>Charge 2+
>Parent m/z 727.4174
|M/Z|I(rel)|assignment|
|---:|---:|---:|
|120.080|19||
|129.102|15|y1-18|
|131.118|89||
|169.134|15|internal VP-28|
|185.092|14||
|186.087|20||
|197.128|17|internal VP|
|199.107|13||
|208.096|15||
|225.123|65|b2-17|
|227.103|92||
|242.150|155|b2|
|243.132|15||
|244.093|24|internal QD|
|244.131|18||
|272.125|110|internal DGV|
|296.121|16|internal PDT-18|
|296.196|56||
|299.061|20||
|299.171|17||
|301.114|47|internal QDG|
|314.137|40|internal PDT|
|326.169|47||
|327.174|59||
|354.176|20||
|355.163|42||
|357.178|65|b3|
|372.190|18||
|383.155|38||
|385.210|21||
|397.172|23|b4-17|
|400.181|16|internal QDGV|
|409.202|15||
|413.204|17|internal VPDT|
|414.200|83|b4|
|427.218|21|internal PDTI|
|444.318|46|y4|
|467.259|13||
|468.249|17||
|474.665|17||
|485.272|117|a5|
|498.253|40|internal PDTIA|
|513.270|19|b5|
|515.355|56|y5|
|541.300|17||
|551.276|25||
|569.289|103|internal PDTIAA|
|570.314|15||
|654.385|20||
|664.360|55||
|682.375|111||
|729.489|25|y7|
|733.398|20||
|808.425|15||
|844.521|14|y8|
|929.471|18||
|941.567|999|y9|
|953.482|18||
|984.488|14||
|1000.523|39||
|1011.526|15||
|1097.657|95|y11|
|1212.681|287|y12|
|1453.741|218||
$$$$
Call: LQDGVPDTIAALLK, high
Theoretical neutral mass: 1452.8188 Da; Share of listed intensity explained: 66%; Backbone bonds with an ion: 8 of 13; Precursor neutral mass: 1452.820 Da; Residues whose order the peaks leave open: L1-Q2, T8-I9, A11-K14

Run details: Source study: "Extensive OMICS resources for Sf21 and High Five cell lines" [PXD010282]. Species listed for the study: Spodoptera frugiperda and Trichoplusia ni. Experimental condition: strain: High Five; material: cells; extract: tryptic peptides, high pH reversed-phase prefractionated; method: MaxQuant Andromeda peak list, HCD FTMS. Enzyme used for proteolysis: trypsin. Fragment peaks have been charge-reduced to 1+ wherever their charge could be determined.